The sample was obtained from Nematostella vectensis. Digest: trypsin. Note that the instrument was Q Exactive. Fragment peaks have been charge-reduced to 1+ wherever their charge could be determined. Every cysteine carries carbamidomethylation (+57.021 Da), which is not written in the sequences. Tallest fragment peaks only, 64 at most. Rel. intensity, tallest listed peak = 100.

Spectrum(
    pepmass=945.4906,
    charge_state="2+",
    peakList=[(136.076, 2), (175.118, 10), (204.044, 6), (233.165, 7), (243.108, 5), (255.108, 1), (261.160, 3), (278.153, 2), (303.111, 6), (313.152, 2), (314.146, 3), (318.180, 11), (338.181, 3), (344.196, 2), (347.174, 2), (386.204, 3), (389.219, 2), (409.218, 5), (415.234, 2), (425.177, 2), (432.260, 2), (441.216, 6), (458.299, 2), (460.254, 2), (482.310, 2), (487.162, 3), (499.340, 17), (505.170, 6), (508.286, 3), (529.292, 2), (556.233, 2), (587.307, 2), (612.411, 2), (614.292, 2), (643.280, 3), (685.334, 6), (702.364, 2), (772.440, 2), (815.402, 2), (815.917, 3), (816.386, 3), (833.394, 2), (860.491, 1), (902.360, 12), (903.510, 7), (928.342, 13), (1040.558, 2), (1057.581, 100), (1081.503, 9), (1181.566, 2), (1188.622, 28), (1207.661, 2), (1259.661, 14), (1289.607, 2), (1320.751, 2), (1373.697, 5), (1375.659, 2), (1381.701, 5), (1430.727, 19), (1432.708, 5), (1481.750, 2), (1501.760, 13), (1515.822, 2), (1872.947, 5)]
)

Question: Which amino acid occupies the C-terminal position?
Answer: Arginine (R)

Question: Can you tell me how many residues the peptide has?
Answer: A total of 18 residues.

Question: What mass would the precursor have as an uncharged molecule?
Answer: 1888.967 Da, which is the difference m/z − 1.00728 multiplied by 2.

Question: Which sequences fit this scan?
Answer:
#1 FLGAAGNAMPTSCIPVKR - 0.99

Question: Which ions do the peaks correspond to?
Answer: 175.118 = y1, 499.340 = y4, 612.411 = y5, 772.440 = y6, 1057.581 = y9, 529.292 = y9++, 1188.622 = y10, 1259.661 = y11, 1373.697 = y12, 1430.727 = y13, 1501.760 = y14, 815.402 = y16++, 261.160 = b2, 318.180 = b3, 389.219 = b4, 460.254 = b5, 702.364 = b8, 833.394 = b9, 482.310 = y4-NH3, 1040.558 = y9-NH3, 614.292 = b7-NH3, 685.334 = b8-NH3, 233.165 = a2, 432.260 = a5, 243.108 = int AGN, 314.146 = int AAGN

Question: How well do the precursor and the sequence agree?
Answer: theoretical_mz=945.4899; error=+0.8 ppm.